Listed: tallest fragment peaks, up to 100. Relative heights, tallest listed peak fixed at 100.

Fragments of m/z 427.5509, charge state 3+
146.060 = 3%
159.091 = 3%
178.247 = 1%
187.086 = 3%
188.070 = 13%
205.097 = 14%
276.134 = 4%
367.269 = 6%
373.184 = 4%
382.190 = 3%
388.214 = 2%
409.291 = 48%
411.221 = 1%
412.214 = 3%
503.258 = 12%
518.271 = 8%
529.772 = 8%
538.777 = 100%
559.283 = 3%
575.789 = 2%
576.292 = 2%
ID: RVFDTRTEAW 90%
Mods: none; Calculated monoisotopic mass: 1279.6309 Da; Precursor mass error: -0.0 ppm; Species: Homo sapiens; Observed mass: 1279.631 Da
Assigned peaks:
y1	205.097
y2	276.134
y6²⁺	382.190
b4	518.271
b6²⁺	388.214
b8²⁺	503.258
b9²⁺	538.777
y1-H2O	187.086
y6-H2O²⁺	373.184
b9-H2O²⁺	529.772
imm. W	159.091

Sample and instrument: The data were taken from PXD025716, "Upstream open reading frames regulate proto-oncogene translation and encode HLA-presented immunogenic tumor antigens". The sample was obtained from Homo sapiens. Sample conditions: material: CD34-enriched hematopoietic progenitor cells from mobilized blood; clinical group: benign (no hematological malignancy); extract: HLA class I peptides (W6/32 immunoaffinity); method: nano-LC-MS/MS, Orbitrap Fusion Lumos, CID, positive. Enzyme field: none; sample not digested. Fragmentation was done with CID.